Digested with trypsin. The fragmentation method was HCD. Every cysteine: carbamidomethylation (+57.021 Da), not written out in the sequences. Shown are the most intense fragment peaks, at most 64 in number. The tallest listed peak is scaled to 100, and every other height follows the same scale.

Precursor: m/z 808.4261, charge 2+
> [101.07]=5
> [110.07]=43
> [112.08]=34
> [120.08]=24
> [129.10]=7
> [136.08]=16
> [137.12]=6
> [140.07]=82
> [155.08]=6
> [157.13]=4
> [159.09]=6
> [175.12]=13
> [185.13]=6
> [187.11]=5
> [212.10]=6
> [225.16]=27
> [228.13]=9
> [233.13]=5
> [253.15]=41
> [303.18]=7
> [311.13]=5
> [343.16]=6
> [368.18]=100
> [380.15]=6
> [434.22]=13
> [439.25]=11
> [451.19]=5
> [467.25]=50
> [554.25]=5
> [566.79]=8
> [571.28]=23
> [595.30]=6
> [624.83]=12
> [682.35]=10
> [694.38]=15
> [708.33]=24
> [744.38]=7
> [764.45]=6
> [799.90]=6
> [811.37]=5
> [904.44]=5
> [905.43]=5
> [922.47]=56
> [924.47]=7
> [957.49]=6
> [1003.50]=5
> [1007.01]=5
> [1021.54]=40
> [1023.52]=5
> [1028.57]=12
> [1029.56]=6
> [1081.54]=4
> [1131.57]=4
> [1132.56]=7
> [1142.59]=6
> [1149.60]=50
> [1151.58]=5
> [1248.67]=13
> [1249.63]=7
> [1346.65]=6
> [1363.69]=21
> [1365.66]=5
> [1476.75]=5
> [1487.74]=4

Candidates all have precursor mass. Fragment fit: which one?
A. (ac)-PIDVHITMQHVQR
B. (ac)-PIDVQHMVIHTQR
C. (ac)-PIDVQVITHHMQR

C; (ac)-PIDVQVITHHMQR. The number of matched b and y ions is 12 for A, 14 for B and 18 for C.

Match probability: 0.99
Identified fragments: y1 = 175.12, y2 = 303.18, y3 = 434.22, y4 = 571.28, y5 = 708.33, y7 = 922.47, y8 = 1021.54, y9 = 1149.60, y10 = 1248.67, y10^2 = 624.83, y11 = 1363.69, y11^2 = 682.35, b1 = 140.07, b2 = 253.15, b3 = 368.18, b4 = 467.25, b5 = 595.30, b6 = 694.38, y4-NH3 = 554.25, y9-NH3 = 1132.56, y9-NH3^2 = 566.79, y11-NH3 = 1346.65, a1 = 112.08, a2 = 225.16, a4 = 439.25, prec-NH3^2 = 799.90, int VQ = 228.13, int DVQ = 343.16, imm. Q = 101.07, imm. H = 110.07